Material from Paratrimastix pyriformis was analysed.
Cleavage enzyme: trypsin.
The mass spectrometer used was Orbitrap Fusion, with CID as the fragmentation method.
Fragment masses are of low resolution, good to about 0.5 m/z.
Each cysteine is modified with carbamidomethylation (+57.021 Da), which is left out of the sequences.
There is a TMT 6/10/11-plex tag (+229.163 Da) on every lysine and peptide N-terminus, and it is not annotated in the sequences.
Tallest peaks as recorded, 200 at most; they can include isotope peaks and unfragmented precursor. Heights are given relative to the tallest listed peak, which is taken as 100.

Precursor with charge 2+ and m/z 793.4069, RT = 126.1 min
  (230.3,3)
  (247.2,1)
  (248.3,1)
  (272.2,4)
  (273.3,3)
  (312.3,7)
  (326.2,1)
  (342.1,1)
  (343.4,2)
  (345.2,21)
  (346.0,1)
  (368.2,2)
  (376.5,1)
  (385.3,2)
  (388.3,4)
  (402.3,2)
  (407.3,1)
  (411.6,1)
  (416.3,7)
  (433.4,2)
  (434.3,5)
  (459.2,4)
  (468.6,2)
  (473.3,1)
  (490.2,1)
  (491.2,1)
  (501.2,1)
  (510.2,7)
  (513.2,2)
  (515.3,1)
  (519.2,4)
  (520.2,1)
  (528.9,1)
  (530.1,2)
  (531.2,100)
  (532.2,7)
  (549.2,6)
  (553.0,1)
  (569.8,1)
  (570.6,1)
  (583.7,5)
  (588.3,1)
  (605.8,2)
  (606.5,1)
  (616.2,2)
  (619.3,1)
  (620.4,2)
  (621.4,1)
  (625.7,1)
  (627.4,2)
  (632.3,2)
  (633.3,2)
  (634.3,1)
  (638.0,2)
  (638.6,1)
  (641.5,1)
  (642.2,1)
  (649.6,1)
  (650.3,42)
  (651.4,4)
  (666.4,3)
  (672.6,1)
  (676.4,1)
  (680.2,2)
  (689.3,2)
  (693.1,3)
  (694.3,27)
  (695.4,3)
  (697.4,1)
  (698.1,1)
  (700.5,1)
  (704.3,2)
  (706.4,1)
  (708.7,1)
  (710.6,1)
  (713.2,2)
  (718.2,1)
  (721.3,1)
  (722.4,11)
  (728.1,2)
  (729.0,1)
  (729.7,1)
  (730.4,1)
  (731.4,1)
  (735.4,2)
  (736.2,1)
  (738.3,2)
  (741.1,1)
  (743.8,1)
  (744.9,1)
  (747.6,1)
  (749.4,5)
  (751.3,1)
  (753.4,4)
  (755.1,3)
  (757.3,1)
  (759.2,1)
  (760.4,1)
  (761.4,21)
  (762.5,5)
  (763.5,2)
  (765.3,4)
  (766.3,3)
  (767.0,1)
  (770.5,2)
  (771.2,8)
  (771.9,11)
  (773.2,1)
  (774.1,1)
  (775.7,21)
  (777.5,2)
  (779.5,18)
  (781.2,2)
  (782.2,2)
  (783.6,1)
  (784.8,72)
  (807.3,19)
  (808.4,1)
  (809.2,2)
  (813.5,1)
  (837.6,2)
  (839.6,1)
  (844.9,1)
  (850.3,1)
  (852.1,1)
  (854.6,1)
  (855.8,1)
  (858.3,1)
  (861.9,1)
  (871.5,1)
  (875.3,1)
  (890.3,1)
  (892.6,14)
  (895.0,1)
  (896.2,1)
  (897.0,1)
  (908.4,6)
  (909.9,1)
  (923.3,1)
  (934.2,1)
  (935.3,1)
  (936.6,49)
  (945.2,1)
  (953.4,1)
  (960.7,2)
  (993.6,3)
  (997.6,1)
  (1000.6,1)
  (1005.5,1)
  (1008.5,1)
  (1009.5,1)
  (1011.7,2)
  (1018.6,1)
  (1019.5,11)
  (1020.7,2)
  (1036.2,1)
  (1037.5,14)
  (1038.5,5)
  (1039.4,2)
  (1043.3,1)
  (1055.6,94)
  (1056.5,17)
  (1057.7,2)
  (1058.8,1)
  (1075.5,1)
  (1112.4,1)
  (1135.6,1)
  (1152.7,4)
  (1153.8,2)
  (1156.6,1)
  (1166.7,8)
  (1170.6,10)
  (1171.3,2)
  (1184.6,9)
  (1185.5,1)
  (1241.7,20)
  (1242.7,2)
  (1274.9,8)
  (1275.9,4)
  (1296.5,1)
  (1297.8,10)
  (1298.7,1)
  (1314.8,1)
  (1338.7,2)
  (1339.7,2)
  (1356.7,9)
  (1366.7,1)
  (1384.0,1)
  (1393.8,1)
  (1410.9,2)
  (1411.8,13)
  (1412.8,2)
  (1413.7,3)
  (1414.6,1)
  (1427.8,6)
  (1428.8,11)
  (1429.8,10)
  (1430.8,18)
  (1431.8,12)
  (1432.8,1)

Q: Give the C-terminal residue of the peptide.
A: R (arginine).

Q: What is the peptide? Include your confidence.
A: DADYIETFLNR
Confidence in the match: 0.99

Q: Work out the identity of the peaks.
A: 402.3 is y3 | 549.2 is y4 | 650.3 is y5 | 779.5 is y6 | 892.6 is y7 | 1055.6 is y8 | 1170.6 is y9 | 1241.7 is y10 | 345.2 is b1 | 416.3 is b2 | 531.2 is b3 | 694.3 is b4 | 807.3 is b5 | 936.6 is b6 | 1037.5 is b7 | 1184.6 is b8 | 1297.8 is b9 | 1411.8 is b10 | 272.2 is y2-17 | 632.3 is y5-18 | 761.4 is y6-18 | 1152.7 is y9-18 | 513.2 is b3-18 | 1019.5 is b7-18 | 388.3 is a2 | 666.4 is a4 | 908.4 is a6 | 784.8 is parent-18^2 | 532.2 is b3 iso1 | 651.4 is y5 iso1 | 695.4 is b4 iso1 | 762.5 is y6-18 iso1 | 808.4 is b5 iso1 | 1020.7 is b7-18 iso1 | 1056.5 is y8 iso1 | 1153.8 is y9-18 iso1 | 1185.5 is b8 iso1 | 1242.7 is y10 iso1 | 1298.7 is b9 iso1 | 1412.8 is b10 iso1

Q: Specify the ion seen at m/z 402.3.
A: m/z 402.3 is labelled y3, which refers to the last 3 residues (LNR), charge 1+.

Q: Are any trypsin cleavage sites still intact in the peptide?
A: Missed cleavages: none.

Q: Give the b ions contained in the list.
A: b1, b2, b3, b4, b5, b6, b7, b8, b9 and b10.

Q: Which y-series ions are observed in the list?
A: y3, y4, y5, y6, y7, y8, y9 and y10.